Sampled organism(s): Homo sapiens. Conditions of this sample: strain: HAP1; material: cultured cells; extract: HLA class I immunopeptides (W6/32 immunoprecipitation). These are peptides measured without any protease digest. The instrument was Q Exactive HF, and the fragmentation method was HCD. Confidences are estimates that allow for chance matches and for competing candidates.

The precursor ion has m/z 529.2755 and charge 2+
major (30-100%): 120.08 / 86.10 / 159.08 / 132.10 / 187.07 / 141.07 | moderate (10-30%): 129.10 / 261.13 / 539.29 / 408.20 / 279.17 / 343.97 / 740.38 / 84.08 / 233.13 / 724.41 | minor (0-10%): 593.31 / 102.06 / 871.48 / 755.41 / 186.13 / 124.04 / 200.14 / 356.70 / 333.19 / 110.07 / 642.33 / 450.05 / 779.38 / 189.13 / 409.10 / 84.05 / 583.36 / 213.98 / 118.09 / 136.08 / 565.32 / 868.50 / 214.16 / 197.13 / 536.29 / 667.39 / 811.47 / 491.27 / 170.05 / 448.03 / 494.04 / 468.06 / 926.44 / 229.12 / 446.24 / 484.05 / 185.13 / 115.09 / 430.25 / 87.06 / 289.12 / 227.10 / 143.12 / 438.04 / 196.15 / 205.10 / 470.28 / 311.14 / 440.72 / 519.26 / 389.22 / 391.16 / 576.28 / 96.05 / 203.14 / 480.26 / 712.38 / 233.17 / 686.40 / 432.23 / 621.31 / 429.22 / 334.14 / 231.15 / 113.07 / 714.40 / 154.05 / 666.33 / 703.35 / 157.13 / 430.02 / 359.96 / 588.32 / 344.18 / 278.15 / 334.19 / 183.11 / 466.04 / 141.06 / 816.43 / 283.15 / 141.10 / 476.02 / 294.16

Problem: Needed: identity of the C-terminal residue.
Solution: Leucine or isoleucine, L/I.

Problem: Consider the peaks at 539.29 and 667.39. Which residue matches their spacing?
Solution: Spacing 128.10 -> lysine (K), residue mass 128.09.

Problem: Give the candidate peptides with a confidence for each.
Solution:
1) GEFGKPYFI - 99%

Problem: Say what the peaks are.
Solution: 84.05 [Imm-E-H2O], 84.08 [Imm-K-NH3], 86.10 [Imm-L/I], 102.06 [Imm-E], 120.08 [Imm-F], 132.10 [y1], 136.08 [Imm-Y], 159.08 [a2], 186.13 [internal-GK], 187.07 [b2], 205.10 [internal-FG], 233.13 [internal-PY-CO], 261.13 [internal-PY], 279.17 [y2], 283.15 [internal-YF-CO], 311.14 [internal-YF], 333.19 [internal-FGK], 334.14 [b3], 389.22 [internal-KPY], 391.16 [b4], 408.20 [internal-PYF], 430.25 [internal-FGKP], 446.24 [internal-GKPY], 491.27 [a5], 519.26 [b5], 536.29 [internal-KPYF], 539.29 [y4], 667.39 [y5], 724.41 [y6], 779.38 [b7], 871.48 [y7], 926.44 [b8]

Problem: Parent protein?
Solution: Uracil-DNA glycosylase (UNG, P13051), residues 104 to 112.

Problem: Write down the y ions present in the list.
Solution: y1, y2, y4, y5, y6 and y7.

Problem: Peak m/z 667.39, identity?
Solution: m/z 667.39 is assigned as y5, that is, the last 5 residues (KPYFI), charge 1+.

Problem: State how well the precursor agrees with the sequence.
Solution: Error in ppm: +7.9 (calculated m/z 529.2713).